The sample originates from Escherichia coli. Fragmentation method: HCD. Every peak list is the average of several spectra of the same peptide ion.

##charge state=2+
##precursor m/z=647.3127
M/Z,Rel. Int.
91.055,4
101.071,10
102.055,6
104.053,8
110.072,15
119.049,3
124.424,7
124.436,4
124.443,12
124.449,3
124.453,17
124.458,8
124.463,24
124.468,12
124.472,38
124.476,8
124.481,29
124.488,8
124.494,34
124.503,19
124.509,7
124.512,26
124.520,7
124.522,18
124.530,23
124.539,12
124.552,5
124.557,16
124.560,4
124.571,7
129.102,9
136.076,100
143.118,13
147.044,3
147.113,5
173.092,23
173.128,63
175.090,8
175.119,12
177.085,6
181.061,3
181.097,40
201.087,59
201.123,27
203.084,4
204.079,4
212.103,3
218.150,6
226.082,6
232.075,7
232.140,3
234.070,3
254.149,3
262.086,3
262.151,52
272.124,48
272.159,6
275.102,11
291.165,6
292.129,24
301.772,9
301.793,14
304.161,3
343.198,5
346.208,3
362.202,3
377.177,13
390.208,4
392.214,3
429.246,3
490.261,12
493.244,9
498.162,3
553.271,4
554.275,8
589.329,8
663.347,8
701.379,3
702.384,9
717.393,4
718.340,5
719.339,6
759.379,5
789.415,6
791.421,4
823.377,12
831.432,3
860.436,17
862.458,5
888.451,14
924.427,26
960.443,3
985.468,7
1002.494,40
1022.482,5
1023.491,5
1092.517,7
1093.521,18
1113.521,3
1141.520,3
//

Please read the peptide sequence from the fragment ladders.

A precursor at m/z 647.3127 with charge 2+ means a neutral mass of 1292.611 Da.

Stepping through the y ions from the C-terminus, beginning from water plus a proton (19.018):
y1 175.119: +156.101 = R
y2 262.151: +87.032 = S
y3 377.177: +115.026 = D
y4 490.261: +113.084 = L/I
y5 589.329: +99.068 = V
y6 717.393: +128.064 = Q
y7 831.432: +114.039 = N
y8 888.451: +57.019 = G
y9 1002.494: +114.043 = N
Going from the last y ion to the whole peptide (MH+): 291.12 = a gap consistent with Q + Y

Result: <gap 291.12>NGNQVLDSR, incomplete where a mass is shown. L stands for leucine or isoleucine, which have the same mass.

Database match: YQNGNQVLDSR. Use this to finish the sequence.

YQ accounts for the 291.12 gap (calc. 291.122).
Whole peptide: calculated 1292.611 Da, measured 1292.611.

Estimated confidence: 0.99
Ion assignments:
- 101.071: imm(Q)
- 136.076: imm(Y)
- 175.119: y1
- 262.151: y2
- 275.102: b2-NH3
- 292.129: b2
- 377.177: y3
- 490.261: y4
- 589.329: y5
- 717.393: y6
- 831.432: y7
- 888.451: y8
- 985.468: y9-NH3
- 1002.494: y9
- 1113.521: y10-NH3